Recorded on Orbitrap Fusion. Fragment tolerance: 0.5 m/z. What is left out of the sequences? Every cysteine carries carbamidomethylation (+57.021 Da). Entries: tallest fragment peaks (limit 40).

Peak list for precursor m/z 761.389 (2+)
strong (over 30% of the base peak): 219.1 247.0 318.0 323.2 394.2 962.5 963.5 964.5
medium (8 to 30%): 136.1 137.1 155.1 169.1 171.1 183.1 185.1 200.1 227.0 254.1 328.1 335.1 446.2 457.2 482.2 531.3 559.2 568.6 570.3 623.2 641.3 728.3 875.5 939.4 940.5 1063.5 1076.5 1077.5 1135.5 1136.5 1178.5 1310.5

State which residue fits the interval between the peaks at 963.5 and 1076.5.
Difference 113.0, in line with leucine or isoleucine (L/I) (residue mass 113.1).

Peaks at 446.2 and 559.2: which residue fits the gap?
Gap: 113.0 | Match: leucine or isoleucine (L/I) | Residue mass: 113.1

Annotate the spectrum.
y1 +K[+8.0142] = 155.1; y3 +PA = 323.2; y4 +A = 394.2; y9 = 963.5; y9++ = 482.2; y10 +L = 1076.5; b2 +DM = 247.0; b3 +A = 318.0; b4 +Q = 446.2; b5 +L = 559.2; y1-H2O = 137.1; a2 = 219.1; y9 iso1 = 964.5; y10 iso1 = 1077.5

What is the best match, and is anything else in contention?
- DMAQLPETEIAPAK[+8.0142] | 0.99

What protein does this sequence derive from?
Microtubule-associated protein 4 (MAP4, P27816), residues 477 to 490.

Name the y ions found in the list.
y1, y3, y4, y9 and y10.

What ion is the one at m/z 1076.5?
m/z 1076.5 is identified as y10, representing the last 10 residues (LPETEIAPAK), charge 1+.

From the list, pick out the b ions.
b2, b3, b4 and b5.